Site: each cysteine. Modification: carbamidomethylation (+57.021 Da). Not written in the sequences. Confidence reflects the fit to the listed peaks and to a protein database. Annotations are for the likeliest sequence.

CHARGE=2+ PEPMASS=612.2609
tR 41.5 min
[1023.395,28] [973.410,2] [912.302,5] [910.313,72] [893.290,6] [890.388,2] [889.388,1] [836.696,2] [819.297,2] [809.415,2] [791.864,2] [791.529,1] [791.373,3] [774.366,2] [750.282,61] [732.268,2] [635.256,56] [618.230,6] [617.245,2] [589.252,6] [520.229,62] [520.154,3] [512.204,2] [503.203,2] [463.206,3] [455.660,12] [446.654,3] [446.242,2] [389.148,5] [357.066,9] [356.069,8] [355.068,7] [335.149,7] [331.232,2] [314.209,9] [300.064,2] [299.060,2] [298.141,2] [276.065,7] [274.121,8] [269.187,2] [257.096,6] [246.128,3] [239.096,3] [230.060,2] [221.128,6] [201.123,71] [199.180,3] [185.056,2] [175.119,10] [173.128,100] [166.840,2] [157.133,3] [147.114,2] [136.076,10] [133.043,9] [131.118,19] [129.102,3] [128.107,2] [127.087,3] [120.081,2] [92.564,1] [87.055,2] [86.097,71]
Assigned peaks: y1 +R at 175.119; y2 +C at 335.149; y3 +Q at 463.206; y4 +G at 520.229; y5 +N(+0.98) at 635.256; y6 +D at 750.282; y7 +C at 910.313; y7^2 at 455.660; y8 +L at 1023.395; y8^2 at 512.204; b2 +SL at 201.123; b3 +L at 314.209; y4-17 at 503.203; y5-17 at 618.230; y6-18 at 732.268; y7-17 at 893.290; y7-18^2 at 446.654; a2 at 173.128; internal LC-28 at 246.128; internal LC at 274.121; internal CD at 276.065; internal LCD at 389.148; immonium L/I at 86.097; immonium C(cam) at 133.043
Best candidate: SLLCDN(+0.98)GQCR
Conf.: secure, 99%
Formula: C46H78N16O19S2 | Mass error: +0.2 ppm | Bond coverage: 8 of 9 | Organism: Homo sapiens | Neutral mass: 1222.507 Da

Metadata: In terms of species, the sample is from Homo sapiens. Fragmentation | HCD.